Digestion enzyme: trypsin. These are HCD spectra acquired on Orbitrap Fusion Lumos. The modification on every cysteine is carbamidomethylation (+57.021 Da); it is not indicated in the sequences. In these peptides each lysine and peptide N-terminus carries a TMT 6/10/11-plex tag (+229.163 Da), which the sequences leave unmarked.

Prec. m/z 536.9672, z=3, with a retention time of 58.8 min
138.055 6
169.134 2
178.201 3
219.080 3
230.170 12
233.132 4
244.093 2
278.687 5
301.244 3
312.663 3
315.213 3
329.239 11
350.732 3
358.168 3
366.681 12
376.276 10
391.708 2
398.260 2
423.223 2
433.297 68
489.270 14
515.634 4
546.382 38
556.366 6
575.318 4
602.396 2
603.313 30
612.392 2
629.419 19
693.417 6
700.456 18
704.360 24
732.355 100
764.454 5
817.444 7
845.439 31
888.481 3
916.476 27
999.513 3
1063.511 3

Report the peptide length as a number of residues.
The peptide is 10 residues long.

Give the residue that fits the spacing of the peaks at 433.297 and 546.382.
The difference is 113.085, which corresponds to leucine or isoleucine (L/I), residue mass 113.084.

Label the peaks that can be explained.
ion	m/z
y1+	376.276
y2+	433.297
y3+	546.382
y4+	693.417
y5+	764.454
b1+	329.239
b2+	489.270
b3+	603.313
b4+	732.355
b5+	845.439
b6+	916.476
b7+	1063.511
y4-CH4SO+	629.419
y5-CH4SO+	700.456
b7-CH4SO+	999.513
a1+	301.244
a3+	575.318
a4+	704.360
a5+	817.444
a6+	888.481
precursor-CH4SO+++	515.634
int AM[Oxidation]	219.080
int NE	244.093
cleaved tag	230.170

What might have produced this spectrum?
{"VCNELAM[Oxidation]LGK": "99%"}

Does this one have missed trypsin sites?
No missed sites.